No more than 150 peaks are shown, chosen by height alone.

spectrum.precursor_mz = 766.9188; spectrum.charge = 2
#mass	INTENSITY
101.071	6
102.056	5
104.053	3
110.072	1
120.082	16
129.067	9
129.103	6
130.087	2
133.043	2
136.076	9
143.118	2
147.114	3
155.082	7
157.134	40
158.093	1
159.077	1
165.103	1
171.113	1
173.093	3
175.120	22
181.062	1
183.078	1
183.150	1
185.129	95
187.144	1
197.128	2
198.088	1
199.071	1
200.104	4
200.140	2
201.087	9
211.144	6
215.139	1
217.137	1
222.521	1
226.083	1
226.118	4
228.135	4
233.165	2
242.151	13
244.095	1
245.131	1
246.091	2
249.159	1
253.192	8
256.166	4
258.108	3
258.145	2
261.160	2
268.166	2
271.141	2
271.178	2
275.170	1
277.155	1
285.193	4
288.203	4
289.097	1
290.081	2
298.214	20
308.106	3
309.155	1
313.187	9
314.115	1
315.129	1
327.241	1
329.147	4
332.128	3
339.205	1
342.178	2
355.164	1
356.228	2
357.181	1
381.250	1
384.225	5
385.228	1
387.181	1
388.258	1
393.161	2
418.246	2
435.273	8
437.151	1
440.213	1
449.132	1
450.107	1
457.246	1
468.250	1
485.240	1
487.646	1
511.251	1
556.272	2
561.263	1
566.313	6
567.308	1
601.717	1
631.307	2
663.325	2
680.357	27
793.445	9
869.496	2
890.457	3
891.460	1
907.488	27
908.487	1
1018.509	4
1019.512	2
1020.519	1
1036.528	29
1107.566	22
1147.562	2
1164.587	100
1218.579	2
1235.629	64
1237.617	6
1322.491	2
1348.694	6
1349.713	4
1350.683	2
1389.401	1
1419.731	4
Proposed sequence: IALAGAENINMFLR, probability 99%
PTMs: none
Calculated monoisotopic mass: 1531.8181 Da
Neutral mass: 1531.823 Da
Order not fixed by the main ion series: I1-A2
Fragment ions:
mz,ion
101.071,int. AG-CO
102.056,imm. E
104.053,imm. M
120.082,imm. F
129.067,int. AG
157.134,a2
158.093,y1-NH3
173.093,int. AE-CO
175.120,y1
183.078,int. AE-H2O
185.129,b2
200.104,int. AGA
200.140,int. NI-CO
201.087,int. AE
226.083,int. EN-H2O
228.135,int. NI
233.165,int. FL-CO
242.151,int. LAG
244.095,int. EN
246.091,int. NM
256.166,int. ALA
258.108,int. GAE
261.160,int. FL
271.178,y2-NH3
288.203,y2
298.214,b3
313.187,int. ALAG
315.129,int. AEN
329.147,int. AGAE
342.178,int. NIN
357.181,int. ENI
393.161,int. NMF
418.246,y3-NH3
435.273,y3
566.313,y4
663.325,y5-NH3
680.357,y5
793.445,y6
890.457,y7-NH3
891.460,y7-NH3 iso1
907.488,y7
908.487,y7 iso1
1018.509,y8-H2O
1019.512,y8-H2O iso1
1020.519,y8-H2O iso2
1036.528,y8
1107.566,y9
1147.562,y10-NH3
1164.587,y10
1235.629,y11

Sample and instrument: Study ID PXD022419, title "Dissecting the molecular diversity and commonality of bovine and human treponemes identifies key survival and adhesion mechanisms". The sample: material: cell pellet. The protein sample was treated with trypsin for digestion. Instrument = Q Exactive.